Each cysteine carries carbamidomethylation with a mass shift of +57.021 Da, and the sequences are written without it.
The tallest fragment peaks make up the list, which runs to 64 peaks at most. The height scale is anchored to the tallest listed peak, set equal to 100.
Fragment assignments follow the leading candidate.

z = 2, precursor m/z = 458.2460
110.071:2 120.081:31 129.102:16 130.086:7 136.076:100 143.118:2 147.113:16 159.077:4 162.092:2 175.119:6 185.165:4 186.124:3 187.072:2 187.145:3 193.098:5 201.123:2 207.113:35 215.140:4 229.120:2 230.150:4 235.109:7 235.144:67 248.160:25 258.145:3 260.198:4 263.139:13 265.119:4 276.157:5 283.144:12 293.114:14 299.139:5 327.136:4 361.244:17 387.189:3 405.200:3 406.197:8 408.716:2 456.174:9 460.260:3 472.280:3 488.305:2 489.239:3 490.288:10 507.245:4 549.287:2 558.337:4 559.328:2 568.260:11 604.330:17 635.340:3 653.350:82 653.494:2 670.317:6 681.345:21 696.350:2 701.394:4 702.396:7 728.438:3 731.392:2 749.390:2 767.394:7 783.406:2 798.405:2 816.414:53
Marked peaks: y1 (147.113), y2 (248.160), y3 (361.244), y4 (490.288), y5 (653.350), y6 (816.414), b2 (263.139), y1-H2O (129.102), y1-NH3 (130.086), y2-H2O (230.150), y4-H2O (472.280), y5-H2O (635.340), y6-H2O (798.405), a2 (235.144), internal LT-CO (187.145), internal LT (215.140), internal YE-CO (265.119), internal YE (293.114), internal YY-CO (299.139), internal YY (327.136), internal YEL (406.197), internal YYE (456.174), internal YELT (507.245), imm(Y) (136.076)
Matches: {"VYYELTK": "secure"}
PTMs: none
Chemical formula: C44H66N8O13
Theoretical neutral mass: 914.4749 Da
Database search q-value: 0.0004
Neutral mass: 914.477 Da

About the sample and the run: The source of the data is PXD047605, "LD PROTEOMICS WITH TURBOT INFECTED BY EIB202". The sample is from Scophthalmus maximus. Sample details: material: liver lipid droplets; time: 48 hours post-injection; treatment: PBS injection (control). Peptides were generated by digestion with trypsin. Spectra were recorded on Q Exactive HF using HCD fragmentation.